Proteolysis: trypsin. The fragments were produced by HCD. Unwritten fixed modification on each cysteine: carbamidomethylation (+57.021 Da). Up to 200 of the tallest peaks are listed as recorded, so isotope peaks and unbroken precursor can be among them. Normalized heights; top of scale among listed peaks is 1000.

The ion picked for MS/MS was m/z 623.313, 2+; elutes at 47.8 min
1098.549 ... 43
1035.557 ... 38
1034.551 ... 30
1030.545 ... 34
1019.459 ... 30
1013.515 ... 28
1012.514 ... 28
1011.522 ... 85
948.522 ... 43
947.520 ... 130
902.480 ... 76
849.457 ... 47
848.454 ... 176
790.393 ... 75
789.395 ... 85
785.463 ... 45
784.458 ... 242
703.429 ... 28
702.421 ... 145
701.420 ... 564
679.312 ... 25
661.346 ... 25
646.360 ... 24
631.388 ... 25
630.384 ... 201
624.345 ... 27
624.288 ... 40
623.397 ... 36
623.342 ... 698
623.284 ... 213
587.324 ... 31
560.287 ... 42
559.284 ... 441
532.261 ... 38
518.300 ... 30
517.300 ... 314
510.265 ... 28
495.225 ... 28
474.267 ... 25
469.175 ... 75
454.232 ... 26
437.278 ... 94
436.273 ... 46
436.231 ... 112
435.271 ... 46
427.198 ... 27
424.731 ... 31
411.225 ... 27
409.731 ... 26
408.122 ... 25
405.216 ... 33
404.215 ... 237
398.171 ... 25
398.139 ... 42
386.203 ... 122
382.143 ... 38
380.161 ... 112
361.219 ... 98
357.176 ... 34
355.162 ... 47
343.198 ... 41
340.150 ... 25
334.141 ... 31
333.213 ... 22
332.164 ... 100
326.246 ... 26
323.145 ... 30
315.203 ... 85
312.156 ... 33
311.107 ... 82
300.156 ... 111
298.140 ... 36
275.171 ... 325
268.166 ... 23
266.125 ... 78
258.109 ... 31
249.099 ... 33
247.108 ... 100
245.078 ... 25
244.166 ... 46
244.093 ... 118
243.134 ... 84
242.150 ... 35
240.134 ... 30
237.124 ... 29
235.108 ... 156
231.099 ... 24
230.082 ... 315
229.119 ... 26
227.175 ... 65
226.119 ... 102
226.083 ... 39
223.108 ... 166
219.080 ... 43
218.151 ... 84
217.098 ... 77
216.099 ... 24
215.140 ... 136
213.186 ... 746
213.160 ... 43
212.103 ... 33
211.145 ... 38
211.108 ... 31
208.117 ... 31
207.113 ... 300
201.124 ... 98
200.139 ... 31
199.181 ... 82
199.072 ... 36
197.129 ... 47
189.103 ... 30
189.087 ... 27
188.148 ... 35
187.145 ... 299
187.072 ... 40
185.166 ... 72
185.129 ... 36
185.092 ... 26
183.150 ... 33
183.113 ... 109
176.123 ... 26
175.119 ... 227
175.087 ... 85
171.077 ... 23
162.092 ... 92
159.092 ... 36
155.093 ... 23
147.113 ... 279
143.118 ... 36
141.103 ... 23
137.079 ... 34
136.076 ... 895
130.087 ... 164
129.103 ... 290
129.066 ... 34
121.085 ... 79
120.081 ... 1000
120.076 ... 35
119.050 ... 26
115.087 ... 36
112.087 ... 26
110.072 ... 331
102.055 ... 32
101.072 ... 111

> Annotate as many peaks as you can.
120.081 Imm-F | 136.076 Imm-Y | 701.420 y7 | 275.171 y3 | 517.300 y5 | 207.113 a2 | 129.103 y1-H2O | 147.113 y1 | 784.458 y8-CH4SO | 404.215 y4 | 630.384 y6 | 848.454 y8 | 130.087 y1-NH3 | 235.108 b2 | 702.421 y7 13C | 215.140 internal IE-CO | 947.520 y9-CH4SO | 386.203 y4-H2O | 380.161 b3-H2O | 300.156 internal IEG | 101.072 internal GA-CO | 332.164 internal M[+15.9949]AI | 201.124 y2-NH3 | 1011.522 y9 | 243.134 internal IE | 218.151 y2 | 199.181 internal II-CO | 311.107 internal YM[+15.9949] | 121.085 Imm-F 13C | 217.098 b2-H2O | 469.175 internal SYM[+15.9949]A | 227.175 internal II | 849.457 y8 13C | 785.463 y8-CH4SO 13C | 948.522 y9-CH4SO 13C | 1098.549 y10 | 219.080 internal M[+15.9949]A | 398.139 internal SYM[+15.9949] | 187.072 internal EG | 382.143 internal YM[+15.9949]A | 1035.557 y10-CH4SO 13C | 185.129 internal AI | 129.066 internal GA | 137.079 Imm-Y 13C | 405.216 y4 13C | 102.055 Imm-E | 258.109 internal EGA | 200.139 y2-H2O | 208.117 a2 13C | 424.731 y8++ | 1034.551 y10-CH4SO | 518.300 y5 13C | 703.429 y7 13C2 | 495.225 internal YM[+15.9949]AI | 398.171 b3 | 631.388 y6 13C

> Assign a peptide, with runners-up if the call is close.
FSYM[+15.9949]AIIEGAK [99%]

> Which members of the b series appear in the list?
b2 and b3.

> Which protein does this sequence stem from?
Tyrosine-protein phosphatase non-receptor type 2 (PTPN2, P17706, Homo sapiens), residues 267 to 277.

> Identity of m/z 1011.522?
The ion at m/z 1011.522 is y9, corresponding to the last 9 residues (YMAIIEGAK), charge 1+.